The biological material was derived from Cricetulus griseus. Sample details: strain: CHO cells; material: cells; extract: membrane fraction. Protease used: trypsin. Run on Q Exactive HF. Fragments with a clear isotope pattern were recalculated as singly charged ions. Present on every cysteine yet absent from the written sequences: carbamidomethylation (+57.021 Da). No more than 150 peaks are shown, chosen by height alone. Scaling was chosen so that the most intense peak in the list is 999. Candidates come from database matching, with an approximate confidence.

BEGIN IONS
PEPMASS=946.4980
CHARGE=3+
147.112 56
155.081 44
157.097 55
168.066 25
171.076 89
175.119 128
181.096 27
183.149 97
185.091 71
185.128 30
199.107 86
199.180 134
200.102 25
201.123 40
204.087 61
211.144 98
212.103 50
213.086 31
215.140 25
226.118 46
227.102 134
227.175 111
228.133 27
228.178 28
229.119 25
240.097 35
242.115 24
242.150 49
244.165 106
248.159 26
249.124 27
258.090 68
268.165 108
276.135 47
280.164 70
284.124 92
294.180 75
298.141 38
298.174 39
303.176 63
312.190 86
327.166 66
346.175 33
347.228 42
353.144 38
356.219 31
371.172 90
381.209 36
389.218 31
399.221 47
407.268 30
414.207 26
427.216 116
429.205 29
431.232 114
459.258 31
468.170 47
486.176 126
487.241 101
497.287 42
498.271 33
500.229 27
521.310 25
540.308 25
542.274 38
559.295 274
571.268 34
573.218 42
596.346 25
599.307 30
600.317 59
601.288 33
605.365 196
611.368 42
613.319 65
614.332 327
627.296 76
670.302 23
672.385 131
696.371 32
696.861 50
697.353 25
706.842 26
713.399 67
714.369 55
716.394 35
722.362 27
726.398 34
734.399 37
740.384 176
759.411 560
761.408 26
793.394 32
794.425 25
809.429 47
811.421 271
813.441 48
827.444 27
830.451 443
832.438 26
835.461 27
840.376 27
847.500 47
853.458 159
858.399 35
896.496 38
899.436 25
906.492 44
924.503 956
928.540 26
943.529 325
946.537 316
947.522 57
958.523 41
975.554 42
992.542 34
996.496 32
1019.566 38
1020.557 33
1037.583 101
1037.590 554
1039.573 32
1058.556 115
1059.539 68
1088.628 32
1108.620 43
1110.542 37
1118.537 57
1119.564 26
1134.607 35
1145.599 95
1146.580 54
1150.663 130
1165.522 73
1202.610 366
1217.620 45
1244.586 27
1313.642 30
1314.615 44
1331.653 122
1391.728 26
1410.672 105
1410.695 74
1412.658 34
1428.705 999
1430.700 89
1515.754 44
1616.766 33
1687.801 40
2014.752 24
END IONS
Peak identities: 175.12 (y1), 303.18 (y2), 431.23 (y3), 559.30 (y4), 672.39 (y5), 759.41 (y6), 830.45 (y7), 943.53 (y8), 1058.56 (y9), 1145.60 (y10), 1202.61 (y11), 1331.65 (y12), 1428.71 (y13), 1515.75 (y14), 1616.77 (y15), 1687.80 (y16), 211.14 (b2), 540.31 (b5), 740.38 (b7), 853.46 (b8), 924.50 (b9), 1037.59 (b10), 1150.66 (b11), 414.21 (y3-17), 542.27 (y4-17), 1313.64 (y12-18), 1314.62 (y12-17), 1410.70 (y13-18), 407.27 (b4-18), 722.36 (b7-18), 835.46 (b8-18), 906.49 (b9-18), 1019.57 (b10-18), 183.15 (a2), 157.10 (internal-SP-28), 185.09 (internal-SP), 185.13 (internal-LA), 199.11 (internal-PE-28), 199.18 (internal-LI-28), 201.12 (internal-SL), 215.14 (internal-LT), 227.10 (internal-PE), 227.18 (internal-LI), 229.12 (internal-DL), 242.15 (internal-LQ), 284.12 (internal-PEG), 294.18 (internal-PLT-18), 312.19 (internal-PLT), 427.22 (internal-PLTD), 627.30 (internal-PLTDAE), 228.18 (internal-LI 13C)
Possible sequences: {"LPLTDAELALIATSPEGSDLASLQQQR": 0.98}
Mods: none
Error: -3.4 ppm
Intensity explained: 59%
Bonds covered: 22 of 26
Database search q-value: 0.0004